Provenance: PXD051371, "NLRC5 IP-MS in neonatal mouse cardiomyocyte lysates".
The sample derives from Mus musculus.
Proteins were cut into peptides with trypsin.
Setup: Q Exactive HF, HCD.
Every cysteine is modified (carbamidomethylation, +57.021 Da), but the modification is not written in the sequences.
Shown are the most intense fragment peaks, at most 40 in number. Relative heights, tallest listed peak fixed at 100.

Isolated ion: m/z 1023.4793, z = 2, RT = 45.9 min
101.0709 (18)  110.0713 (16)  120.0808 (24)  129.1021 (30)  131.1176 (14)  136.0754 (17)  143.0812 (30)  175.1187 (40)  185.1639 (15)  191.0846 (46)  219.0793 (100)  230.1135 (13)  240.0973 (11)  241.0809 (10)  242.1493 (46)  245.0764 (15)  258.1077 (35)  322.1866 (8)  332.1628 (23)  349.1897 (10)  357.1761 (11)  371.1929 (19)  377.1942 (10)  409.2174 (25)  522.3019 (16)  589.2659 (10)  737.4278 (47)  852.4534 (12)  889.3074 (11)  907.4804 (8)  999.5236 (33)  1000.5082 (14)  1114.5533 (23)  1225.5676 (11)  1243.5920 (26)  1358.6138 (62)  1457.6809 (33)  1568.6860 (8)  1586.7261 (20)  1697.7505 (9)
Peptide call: SMIQEVDEDFDSKLSFR (prob. 99%)
Modified residues: none
Molecular formula: C88H136N22O32S
Calculated monoisotopic mass: 2044.9412 Da
Precursor error: +1.4 ppm
Backbone bonds with an ion: 14 of 16
Stretches of unproven order: S1-M2, S12-K13
Ion assignments: 101.07: Q immonium; 120.08: F immonium; 175.12: y1; 191.08: a2; 219.08: b2; 230.11: internal-QE-CO; 240.10: internal-QE-H2O; 242.15: internal-IQ; 245.08: internal-DE; 258.11: internal-QE; 322.19: y2; 332.16: b3; 357.18: internal-QEV; 371.19: internal-IQE; 409.22: y3; 522.30: y4; 589.27: b5; 737.43: y6; 852.45: y7; 999.52: y8; 1114.55: y9; 1243.59: y10; 1358.61: y11; 1457.68: y12; 1586.73: y13; 1697.75: y14-NH3